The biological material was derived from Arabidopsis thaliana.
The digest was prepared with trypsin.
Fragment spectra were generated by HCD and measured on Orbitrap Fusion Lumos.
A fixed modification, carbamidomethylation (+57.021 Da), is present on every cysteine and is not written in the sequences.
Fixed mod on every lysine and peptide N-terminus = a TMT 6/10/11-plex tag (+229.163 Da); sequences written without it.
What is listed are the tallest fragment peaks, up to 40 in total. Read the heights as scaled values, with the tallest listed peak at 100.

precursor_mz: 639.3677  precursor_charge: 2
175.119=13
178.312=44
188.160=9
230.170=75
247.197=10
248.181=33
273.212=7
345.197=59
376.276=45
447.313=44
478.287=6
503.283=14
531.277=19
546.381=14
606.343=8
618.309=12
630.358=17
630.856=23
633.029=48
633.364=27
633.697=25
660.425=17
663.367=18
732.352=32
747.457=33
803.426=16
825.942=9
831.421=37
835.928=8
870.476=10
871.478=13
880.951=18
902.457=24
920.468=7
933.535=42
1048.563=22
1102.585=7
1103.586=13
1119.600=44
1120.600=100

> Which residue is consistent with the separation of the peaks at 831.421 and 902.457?
The difference is 71.036, which corresponds to alanine (A), residue mass 71.037.

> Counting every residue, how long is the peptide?
Length: 7 residues.

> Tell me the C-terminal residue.
Lysine, symbol K.

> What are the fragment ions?
376.276 y_1 +K, 447.313 y_2 +A, 546.381 y_3 +V, 660.425 y_4 +N, 747.457 y_5 +S, 933.535 y_6 +W, 345.197 b_1 +D, 531.277 b_2 +W, 618.309 b_3 +S, 732.352 b_4 +N, 831.421 b_5 +V, 902.457 b_6 +A, 503.283 a_2, 803.426 a_5, 630.358 parent-H2O++, 630.856 parent-NH3++, 230.170 intact tag

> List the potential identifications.
DWSNVAK (99%)